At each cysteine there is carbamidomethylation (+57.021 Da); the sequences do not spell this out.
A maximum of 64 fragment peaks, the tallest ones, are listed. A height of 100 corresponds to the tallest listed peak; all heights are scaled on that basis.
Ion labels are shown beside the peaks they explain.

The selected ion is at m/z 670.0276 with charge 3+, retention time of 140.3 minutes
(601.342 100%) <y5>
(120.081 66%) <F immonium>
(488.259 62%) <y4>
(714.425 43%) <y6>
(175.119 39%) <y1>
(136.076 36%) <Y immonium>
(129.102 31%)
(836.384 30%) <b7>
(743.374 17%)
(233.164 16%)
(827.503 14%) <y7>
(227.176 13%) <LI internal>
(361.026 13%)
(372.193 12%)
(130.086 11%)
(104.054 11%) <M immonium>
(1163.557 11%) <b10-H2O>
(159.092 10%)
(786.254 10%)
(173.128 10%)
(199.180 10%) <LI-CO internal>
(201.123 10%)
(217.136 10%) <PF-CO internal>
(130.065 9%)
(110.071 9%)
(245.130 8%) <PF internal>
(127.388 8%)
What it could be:
1. DKYMANLPFTLILANQR | good, 90%
Formula: C91H146N24O25S
Monoisotopic mass: 2007.0612 Da
Share of listed intensity explained: 73%
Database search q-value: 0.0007
From protein: Rho GTPase-activating protein 5 (ARHGAP5, Q13017)
Protein's organism: Homo sapiens
Precursor neutral mass: 2007.061 Da
Residues whose order the peaks leave open: D1-L7, P8-T10, A14-Q16

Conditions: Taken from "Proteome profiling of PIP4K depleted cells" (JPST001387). The sample originates from Homo sapiens. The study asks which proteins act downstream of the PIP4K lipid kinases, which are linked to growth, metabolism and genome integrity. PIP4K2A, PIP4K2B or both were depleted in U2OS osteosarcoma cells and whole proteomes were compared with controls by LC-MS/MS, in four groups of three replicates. Conditions of this sample: strain: U2OS; material: cells. Digestion was done with trypsin. Source instrument: Q Exactive.